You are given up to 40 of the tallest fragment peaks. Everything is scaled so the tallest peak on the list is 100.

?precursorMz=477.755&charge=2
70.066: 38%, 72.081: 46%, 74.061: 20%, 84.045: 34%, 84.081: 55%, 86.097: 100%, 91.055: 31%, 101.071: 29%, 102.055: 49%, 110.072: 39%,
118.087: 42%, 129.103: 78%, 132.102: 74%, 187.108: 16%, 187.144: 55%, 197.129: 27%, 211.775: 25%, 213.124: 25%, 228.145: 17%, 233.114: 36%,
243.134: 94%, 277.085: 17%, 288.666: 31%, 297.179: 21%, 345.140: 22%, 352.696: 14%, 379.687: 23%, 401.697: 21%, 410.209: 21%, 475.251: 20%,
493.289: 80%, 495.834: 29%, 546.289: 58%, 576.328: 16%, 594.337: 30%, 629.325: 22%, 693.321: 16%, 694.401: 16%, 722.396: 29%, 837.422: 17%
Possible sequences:
1) RAPPATQDV: 99%
Mods: none | Chemical formula: C40H67N13O14 | Explained intensity: 37% | Bonds covered: 5 of 8 | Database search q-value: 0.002 | Protein match: Zinc finger protein 628 (ZNF628, Q5EBL2) | Order not fixed by the main ion series: R1-A2, P3-A5
Annotated peaks: b5 493.289 | immonium V 72.081 | y1 118.087 | immonium P 70.066 | y2 233.114 | immonium Q-NH3 84.045 | b6-H2O²⁺ 288.666 | b6 594.337 | b7 722.396 | immonium Q 101.071 | internal-TQD 345.140 | b8-H2O²⁺ 410.209 | immonium T 74.061 | b2 228.145 | b8 837.422 | a7 694.401 | b6-H2O 576.328 | b7-H2O²⁺ 352.696

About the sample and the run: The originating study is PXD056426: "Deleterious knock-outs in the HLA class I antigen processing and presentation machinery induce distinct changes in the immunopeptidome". Derived from Homo sapiens. Protease digestion: not performed. MS instrument: Q Exactive HF | fragmentation: HCD.